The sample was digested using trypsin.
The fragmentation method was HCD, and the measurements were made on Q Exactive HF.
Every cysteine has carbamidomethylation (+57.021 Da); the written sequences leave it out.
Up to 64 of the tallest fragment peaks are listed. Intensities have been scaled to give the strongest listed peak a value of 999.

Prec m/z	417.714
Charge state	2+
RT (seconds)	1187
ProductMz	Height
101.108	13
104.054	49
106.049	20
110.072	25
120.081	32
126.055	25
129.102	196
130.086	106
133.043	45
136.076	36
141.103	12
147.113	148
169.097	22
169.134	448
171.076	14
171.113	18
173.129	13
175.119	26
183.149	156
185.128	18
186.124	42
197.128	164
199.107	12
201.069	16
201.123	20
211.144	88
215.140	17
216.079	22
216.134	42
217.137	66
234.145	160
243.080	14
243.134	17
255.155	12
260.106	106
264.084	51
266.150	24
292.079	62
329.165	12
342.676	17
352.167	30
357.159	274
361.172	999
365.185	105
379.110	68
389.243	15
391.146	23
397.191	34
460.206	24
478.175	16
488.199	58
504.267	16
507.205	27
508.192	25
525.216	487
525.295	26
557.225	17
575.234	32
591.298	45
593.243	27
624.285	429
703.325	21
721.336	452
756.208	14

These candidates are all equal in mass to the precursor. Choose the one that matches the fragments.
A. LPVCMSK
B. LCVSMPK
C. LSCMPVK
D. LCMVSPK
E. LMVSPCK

The answer is A. Match counts for b and y ions: 8 for A, 3 for B, 4 for C, 3 for D and 3 for E.

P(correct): 0.99
Matched peaks:
147.113 → y1
234.145 → y2
365.185 → y3
525.216 → y4
624.285 → y5
721.336 → y6
361.172 → y6++
211.144 → b2
129.102 → y1-H2O
130.086 → y1-NH3
216.134 → y2-H2O
507.205 → y4-H2O
508.192 → y4-NH3
703.325 → y6-H2O
352.167 → y6-H2O++
183.149 → a2
169.134 → internal PV-CO
197.128 → internal PV
260.106 → internal VC
264.084 → internal CM-CO
292.079 → internal CM
357.159 → internal PVC
379.110 → internal CMS
391.146 → internal VCM
488.199 → internal PVCM
575.234 → internal PVCMS
101.108 → imm(K)
104.054 → imm(M)
133.043 → imm(C(cam))